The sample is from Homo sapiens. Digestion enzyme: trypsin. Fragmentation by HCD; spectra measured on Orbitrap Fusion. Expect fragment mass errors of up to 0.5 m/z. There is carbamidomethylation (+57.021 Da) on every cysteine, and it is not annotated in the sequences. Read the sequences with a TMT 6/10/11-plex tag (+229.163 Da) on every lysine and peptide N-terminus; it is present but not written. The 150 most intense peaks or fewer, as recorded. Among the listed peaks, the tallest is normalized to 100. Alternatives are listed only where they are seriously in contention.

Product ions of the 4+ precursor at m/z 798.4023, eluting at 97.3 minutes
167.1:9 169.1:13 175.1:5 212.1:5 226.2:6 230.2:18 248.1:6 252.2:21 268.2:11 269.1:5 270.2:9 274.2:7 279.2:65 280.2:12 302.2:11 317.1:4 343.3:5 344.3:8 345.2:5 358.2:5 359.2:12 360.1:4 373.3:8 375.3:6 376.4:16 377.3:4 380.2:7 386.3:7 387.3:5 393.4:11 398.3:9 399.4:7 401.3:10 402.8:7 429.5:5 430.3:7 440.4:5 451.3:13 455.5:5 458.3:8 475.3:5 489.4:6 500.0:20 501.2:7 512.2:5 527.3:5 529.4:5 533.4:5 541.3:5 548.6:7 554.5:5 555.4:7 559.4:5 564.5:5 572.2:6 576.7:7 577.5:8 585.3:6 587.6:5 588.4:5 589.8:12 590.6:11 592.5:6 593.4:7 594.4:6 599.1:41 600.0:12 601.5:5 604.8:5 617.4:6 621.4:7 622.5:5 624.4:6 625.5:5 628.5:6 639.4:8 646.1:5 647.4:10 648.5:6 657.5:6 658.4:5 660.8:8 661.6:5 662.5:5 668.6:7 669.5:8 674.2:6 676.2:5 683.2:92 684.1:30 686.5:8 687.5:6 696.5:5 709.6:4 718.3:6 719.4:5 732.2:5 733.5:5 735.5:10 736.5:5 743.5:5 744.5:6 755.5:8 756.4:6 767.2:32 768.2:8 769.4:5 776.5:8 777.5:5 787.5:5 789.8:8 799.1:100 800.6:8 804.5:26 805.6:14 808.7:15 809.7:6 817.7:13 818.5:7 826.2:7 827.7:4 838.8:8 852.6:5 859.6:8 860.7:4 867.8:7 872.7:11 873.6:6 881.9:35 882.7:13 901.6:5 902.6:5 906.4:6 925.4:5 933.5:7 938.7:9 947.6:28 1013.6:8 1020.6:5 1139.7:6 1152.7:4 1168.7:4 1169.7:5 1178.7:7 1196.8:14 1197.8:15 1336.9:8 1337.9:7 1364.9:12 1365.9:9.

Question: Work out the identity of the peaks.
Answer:
mz,ion
279.2,y2+ +PY
393.4,y3+ +N
859.6,y7+
1013.6,y9+ +PG
386.3,b1+ +R
733.5,b4+ +PSY
804.5,b5+ +A
402.8,b5++
901.6,b6+ +P
451.3,b6++
500.0,b7++ +P
548.6,b8++ +P
1196.8,b9+ +T
599.1,b9++
647.4,b10++ +P
1364.9,b11+ +A
683.2,b11++
767.2,b13++ +PA
817.7,b14++ +T
881.9,b15++ +Q
1178.7,b9-H2O+
808.7,b14-H2O++
872.7,b15-H2O++
455.5,a2+
776.5,a5+
805.6,b5+ 13C
860.7,y7+ 13C
1365.9,b11+ 13C

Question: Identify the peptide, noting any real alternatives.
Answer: RPSYAPPPTPAPATQMPSTPGFVGYNPY 99%

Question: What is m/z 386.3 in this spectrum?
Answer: At m/z 386.3: b1+, corresponding to the first residue (R), charge 1+.

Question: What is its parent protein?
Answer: SWI/SNF-related matrix-associated actin-dependent regulator of chromatin subfamily E member 1 (SMARCE1, Q969G3), residues 4 to 31.